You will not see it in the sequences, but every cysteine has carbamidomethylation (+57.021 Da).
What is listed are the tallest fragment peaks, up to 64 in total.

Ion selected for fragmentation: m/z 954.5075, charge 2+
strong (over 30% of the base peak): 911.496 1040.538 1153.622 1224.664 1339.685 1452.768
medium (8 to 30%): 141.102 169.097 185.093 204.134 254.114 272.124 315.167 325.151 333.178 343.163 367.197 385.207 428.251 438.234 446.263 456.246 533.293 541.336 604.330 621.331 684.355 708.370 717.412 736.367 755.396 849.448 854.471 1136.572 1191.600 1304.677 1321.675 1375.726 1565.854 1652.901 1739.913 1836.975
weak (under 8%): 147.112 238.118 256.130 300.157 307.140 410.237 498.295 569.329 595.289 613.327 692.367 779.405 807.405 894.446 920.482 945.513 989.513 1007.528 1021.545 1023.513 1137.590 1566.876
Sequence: APSSLLDALEGHLASLEGK
Estimated probability: 99%
Next best: nothing close
Modified residues: none
Formula: C83H138N22O29
Precursor error: +0.2 ppm
Bond coverage: 18 of 18
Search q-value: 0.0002
Residues whose order the peaks leave open: none
Peak annotations:
* 141.102 = a2
* 147.112 = y1
* 169.097 = b2
* 185.093 = int PS
* 204.134 = y2
* 238.118 = b3-H2O
* 254.114 = int PSS-H2O
* 256.130 = b3
* 272.124 = int PSS
* 300.157 = int LDA
* 315.167 = y3-H2O
* 325.151 = b4-H2O
* 333.178 = y3
* 343.163 = b4
* 385.207 = int PSSL
* 428.251 = y4-H2O
* 438.234 = b5-H2O
* 446.263 = y4
* 456.246 = b5
* 498.295 = int PSSLL
* 533.293 = y5
* 541.336 = a6
* 569.329 = b6
* 604.330 = y6
* 684.355 = b7
* 717.412 = y7
* 755.396 = b8
* 854.471 = y8
* 911.496 = y9
* 945.513 = prec-H2O²⁺
* 1023.513 = y10-NH3
* 1040.538 = y10
* 1153.622 = y11
* 1191.600 = b12
* 1224.664 = y12
* 1304.677 = b13
* 1321.675 = y13-H2O
* 1339.685 = y13
* 1375.726 = b14
* 1452.768 = y14
* 1565.854 = y15
* 1652.901 = y16
* 1739.913 = y17
* 1836.975 = y18

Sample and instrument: Species listed for the study: Spodoptera frugiperda and Trichoplusia ni. Protease used: trypsin. The peak lists were processed by MaxQuant, which moves fragments of known charge to their 1+ m/z.